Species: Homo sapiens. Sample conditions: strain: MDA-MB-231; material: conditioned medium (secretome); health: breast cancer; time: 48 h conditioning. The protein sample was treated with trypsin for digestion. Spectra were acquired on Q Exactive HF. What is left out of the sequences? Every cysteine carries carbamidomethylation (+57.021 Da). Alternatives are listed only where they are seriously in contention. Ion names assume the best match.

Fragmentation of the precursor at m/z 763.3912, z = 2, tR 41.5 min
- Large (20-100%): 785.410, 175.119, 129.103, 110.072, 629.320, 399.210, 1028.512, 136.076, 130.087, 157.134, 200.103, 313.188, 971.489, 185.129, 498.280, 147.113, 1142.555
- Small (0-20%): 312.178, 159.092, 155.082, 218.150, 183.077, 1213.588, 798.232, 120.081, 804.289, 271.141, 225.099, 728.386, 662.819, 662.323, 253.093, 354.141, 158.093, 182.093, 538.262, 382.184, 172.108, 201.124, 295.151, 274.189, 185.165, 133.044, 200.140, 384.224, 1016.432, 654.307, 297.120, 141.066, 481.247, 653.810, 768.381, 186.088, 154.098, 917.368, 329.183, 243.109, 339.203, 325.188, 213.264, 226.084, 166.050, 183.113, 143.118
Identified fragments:
175.119: y1 +R
312.178: y2 +H
399.210: y3 +S
498.280: y4 +V
629.320: y5 +M
728.386: y6 +V
785.410: y7 +G
971.489: y8 +W
1142.555: y10 +NG
1213.588: y11 +A
185.129: b2 +LA
313.188: b3 +Q
384.224: b4 +A
158.093: y1-NH3
295.151: y2-NH3
382.184: y3-NH3
768.381: y7-NH3
662.323: y12-H2O++
662.819: y12-NH3++
481.247: b5-NH3
538.262: b6-NH3
157.134: a2
172.108: internal AQ-CO
186.088: internal AN
200.103: internal AQ
225.099: internal SH
243.109: internal ANG
271.141: internal AQA
110.072: imm(H)
159.092: imm(W)
Peptide call: LAQANGWGVMVSHR
Probability: 99%
Other candidates: none in contention
Molecular formula: C66H104N22O18S
Explained intensity: 61%
Organism: Homo sapiens
Neutral mass: 1524.768 Da
Residues whose order the peaks leave open: L1-A2, N5-G6